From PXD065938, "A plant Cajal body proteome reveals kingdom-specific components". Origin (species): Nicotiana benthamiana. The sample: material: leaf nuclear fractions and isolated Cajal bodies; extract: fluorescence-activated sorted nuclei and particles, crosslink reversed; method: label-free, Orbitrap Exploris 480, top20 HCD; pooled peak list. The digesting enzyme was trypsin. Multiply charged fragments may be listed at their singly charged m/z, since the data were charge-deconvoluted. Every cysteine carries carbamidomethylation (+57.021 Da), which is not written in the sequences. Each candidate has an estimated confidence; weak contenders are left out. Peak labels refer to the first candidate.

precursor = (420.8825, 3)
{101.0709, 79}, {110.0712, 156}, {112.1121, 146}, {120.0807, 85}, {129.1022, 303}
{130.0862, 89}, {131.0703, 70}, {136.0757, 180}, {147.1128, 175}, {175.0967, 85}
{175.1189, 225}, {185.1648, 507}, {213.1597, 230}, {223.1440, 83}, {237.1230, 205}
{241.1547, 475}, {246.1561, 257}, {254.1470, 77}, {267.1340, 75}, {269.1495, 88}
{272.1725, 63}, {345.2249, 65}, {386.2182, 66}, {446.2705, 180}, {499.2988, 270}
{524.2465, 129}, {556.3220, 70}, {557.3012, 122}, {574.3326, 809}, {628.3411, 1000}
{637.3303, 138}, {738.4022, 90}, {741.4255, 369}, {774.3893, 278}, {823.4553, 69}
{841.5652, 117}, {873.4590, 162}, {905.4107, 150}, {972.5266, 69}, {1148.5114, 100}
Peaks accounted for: y1 (175.1189); y2 (246.1561); y4 (524.2465); y5 (637.3303); y6 (774.3893); y7 (873.4590); y8 (972.5266); imm H (110.0712); imm Y (136.0757)
Candidates: {"NSSVVHIYDAR": "99%"}
Precursor mass error: -0.1 ppm
Explained intensity: 20%
Bonds covered: 7 of 10
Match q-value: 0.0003
Neutral mass: 1259.626 Da
Order not shown by the fragments: N1-S3, Y8-D9